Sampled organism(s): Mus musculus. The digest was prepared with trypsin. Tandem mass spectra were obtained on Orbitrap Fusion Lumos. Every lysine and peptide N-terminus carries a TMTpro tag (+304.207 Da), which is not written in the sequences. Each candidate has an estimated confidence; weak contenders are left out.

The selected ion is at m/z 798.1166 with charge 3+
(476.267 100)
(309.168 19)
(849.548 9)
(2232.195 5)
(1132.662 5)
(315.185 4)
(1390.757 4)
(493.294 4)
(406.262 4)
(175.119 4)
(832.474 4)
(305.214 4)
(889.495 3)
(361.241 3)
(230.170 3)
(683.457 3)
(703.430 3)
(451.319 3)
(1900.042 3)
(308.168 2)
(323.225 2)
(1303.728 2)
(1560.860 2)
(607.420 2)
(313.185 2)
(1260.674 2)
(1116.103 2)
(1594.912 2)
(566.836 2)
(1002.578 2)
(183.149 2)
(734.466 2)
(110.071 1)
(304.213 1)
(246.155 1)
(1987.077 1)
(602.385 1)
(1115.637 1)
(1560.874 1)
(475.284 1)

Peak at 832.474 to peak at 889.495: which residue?
The observed gap, 57.021, agrees with the residue mass of glycine (G), 57.021.

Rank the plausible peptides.
1. TSPIEGLSGNPADLEKR [99%]

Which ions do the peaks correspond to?
m/z 175.119: y1
m/z 304.213: y2++
m/z 305.214: tag ion
m/z 406.262: b1
m/z 475.284: b2-H2O
m/z 493.294: b2
m/z 566.836: y7++
m/z 607.420: y2
m/z 703.430: b4
m/z 832.474: b5
m/z 849.548: y4
m/z 889.495: b6
m/z 1002.578: b7
m/z 1115.637: y7-NH3
m/z 1132.662: y7
m/z 1260.674: b10
m/z 1303.728: y9
m/z 1390.757: y10
m/z 1560.860: y12
m/z 1900.042: y15
m/z 1987.077: y16

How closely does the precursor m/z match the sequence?
Calculation gives m/z 798.1158, hence an error of +1.0 ppm.

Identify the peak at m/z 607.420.
That peak, m/z 607.420, is y2: the last 2 residues (KR), charge 1+.

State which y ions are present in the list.
y1, y2, y4, y7, y9, y10, y12, y15 and y16.

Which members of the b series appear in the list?
b1, b2, b4, b5, b6, b7 and b10.